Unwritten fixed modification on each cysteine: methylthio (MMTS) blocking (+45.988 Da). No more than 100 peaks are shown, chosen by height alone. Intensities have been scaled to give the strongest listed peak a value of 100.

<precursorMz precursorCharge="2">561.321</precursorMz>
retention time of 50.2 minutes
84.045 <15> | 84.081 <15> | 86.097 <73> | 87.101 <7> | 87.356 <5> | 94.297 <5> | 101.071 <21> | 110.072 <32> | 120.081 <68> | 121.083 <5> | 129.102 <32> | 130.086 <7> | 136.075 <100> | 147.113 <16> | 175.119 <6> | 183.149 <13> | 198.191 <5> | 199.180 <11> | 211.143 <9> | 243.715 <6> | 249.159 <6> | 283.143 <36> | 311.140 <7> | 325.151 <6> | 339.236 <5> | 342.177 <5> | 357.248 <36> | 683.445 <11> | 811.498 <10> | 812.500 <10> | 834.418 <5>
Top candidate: YFQVNIPIK (prob. 0.98)
Mods: none | Elemental formula: C55H84N12O13 | Monoisotopic mass: 1120.6281 Da | Matched intensity: 84% | Measured neutral mass: 1120.627 Da
Ion assignments:
84.045,immonium Q-17
84.081,immonium K-17
86.097,immonium L/I
87.101,immonium L/I iso1
101.071,immonium Q
120.081,immonium F
121.083,immonium F iso1
129.102,y1-18
130.086,y1-17
136.075,immonium Y
147.113,y1
183.149,int. IP-28
211.143,int. IP
283.143,a2
311.140,b2
339.236,y3-18
342.177,int. QVN
357.248,y3
683.445,y6
811.498,y7

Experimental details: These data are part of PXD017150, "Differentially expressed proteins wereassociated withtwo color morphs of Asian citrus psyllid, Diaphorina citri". The sample was prepared from Diaphorina citri. enzyme=trypsin. Note that the instrument was Q Exactive.